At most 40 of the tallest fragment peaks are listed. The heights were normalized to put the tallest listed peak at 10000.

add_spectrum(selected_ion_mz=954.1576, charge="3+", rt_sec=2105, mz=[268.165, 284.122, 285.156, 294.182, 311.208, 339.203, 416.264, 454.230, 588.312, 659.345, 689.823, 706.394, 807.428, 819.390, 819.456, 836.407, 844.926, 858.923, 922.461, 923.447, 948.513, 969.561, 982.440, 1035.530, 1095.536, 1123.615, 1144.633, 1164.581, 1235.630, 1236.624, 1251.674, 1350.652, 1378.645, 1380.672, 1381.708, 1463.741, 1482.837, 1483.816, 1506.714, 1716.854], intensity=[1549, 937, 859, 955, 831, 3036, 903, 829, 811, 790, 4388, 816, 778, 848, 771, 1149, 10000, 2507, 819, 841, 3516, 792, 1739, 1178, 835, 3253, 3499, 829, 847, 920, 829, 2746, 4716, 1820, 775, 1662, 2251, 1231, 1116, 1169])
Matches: {"VHLLDAGLEPVPLGAPGELYC(cam)AGDGLAR": "90%"}
Mods: carbamidomethylation on C21
Molecular formula: C127H202N34O39S
Precursor mass error: -2.8 ppm
Backbone bonds with an ion: 11 of 27
Protein's organism: Myxococcus xanthus
Annotation: 268.17 internal PLG | 294.18 internal PVP | 339.20 internal PLGA | 416.26 y4 | 588.31 y6 | 659.35 y7 | 689.82 y13++ | 706.39 b7 | 819.39 y8 | 858.92 y17++ | 948.51 b9 | 982.44 y9 | 1095.54 y10 | 1144.63 b11 | 1378.65 y13 | 1482.84 b15 | 1506.71 y15 | 1716.85 y17

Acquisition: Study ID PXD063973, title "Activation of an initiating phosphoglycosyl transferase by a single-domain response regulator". Biological source: Myxococcus xanthus DK 1622. Sample conditions: strain: DK1622 background; material: cells. enzyme=trypsin. Instrument: Orbitrap Exploris 480 (fragmentation by HCD).